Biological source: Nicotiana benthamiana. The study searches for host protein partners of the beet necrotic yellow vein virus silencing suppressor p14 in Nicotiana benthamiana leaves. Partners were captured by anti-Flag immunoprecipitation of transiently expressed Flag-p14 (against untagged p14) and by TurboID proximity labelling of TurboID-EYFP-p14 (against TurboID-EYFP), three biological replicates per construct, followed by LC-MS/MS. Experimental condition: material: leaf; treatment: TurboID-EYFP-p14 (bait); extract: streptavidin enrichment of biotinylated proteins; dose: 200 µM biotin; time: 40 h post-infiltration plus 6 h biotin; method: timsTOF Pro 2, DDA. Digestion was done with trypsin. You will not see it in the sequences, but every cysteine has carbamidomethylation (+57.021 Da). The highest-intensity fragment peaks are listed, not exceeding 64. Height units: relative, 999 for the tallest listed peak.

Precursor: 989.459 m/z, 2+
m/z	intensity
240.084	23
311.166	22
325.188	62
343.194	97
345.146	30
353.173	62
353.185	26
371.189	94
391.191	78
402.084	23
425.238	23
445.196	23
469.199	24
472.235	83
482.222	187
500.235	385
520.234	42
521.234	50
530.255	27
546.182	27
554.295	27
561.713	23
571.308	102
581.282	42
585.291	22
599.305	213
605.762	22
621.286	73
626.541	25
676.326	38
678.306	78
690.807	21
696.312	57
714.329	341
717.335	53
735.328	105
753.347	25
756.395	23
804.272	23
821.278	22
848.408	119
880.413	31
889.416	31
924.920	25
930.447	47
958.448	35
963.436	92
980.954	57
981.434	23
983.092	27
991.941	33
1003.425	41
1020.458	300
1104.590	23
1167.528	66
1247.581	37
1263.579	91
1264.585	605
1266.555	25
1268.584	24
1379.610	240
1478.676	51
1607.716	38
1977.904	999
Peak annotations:
* 391.191 = y3 +SER
* 520.234 = y4 +E
* 621.286 = y5 +T
* 735.328 = y6 +N
* 848.408 = y7 +L
* 963.436 = y8 +D
* 1020.458 = y9 +G
* 1167.528 = y10 +F
* 1264.585 = y11 +P
* 1379.610 = y12 +D
* 1478.676 = y13 +V
* 1607.716 = y14 +E
* 889.416 = y16++ +GI
* 924.920 = y17++ +A
* 371.189 = b4
* 500.235 = b5 +E
* 599.305 = b6 +V
* 714.329 = b7 +D
* 958.448 = b9 +PF
* 1003.425 = y9-NH3
* 880.413 = y16-H2O++
* 353.185 = b4-H2O
* 482.222 = b5-H2O
* 581.282 = b6-H2O
* 696.312 = b7-H2O
* 571.308 = a6
* 980.954 = parent-NH3++
* 1977.904 = parent
ID: EAGIEVDPFGDLNTESER (confidence 99%)
Modifications: none
Theoretical neutral mass: 1976.8963 Da
Bond coverage: 14 of 17
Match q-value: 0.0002
Order not shown by the fragments: G3-I4, S16-R18